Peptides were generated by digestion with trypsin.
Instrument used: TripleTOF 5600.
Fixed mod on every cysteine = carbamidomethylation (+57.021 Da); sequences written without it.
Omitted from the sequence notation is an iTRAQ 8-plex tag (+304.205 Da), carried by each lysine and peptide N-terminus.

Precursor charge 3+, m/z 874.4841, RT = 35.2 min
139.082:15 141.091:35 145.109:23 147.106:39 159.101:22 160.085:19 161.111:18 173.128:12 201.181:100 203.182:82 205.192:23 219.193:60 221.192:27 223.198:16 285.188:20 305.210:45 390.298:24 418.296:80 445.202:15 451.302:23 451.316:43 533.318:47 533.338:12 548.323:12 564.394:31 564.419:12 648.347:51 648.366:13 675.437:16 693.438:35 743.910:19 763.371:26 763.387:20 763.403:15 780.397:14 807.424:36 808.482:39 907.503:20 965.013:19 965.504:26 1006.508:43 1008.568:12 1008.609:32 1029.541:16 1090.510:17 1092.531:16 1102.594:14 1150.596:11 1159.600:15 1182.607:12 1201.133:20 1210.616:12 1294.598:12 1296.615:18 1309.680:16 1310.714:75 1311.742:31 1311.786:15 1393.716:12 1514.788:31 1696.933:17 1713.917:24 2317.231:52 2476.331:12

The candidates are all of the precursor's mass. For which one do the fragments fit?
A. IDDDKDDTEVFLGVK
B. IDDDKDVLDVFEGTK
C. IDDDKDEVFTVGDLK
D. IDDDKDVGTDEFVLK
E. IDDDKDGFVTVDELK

Which one? E, IDDDKDGFVTVDELK. Matches among the b and y ions: 8 for A, 8 for B, 10 for C, 10 for D and 17 for E.

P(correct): 99%
Interpreted peaks:
ion	m/z
intact tag	305.210
a1	390.298
b1	418.296
y1	451.316
b2	533.318
y2	564.394
b3	648.347
y3-H2O	675.437
y3	693.438
b4	763.371
b9²⁺	807.424
y4	808.482
b11²⁺	907.503
b12²⁺	965.013
y6	1008.568
b13²⁺	1029.541
y14²⁺	1102.594
b6	1310.714
y9	1311.742
b8	1514.788
b10-H2O	1696.933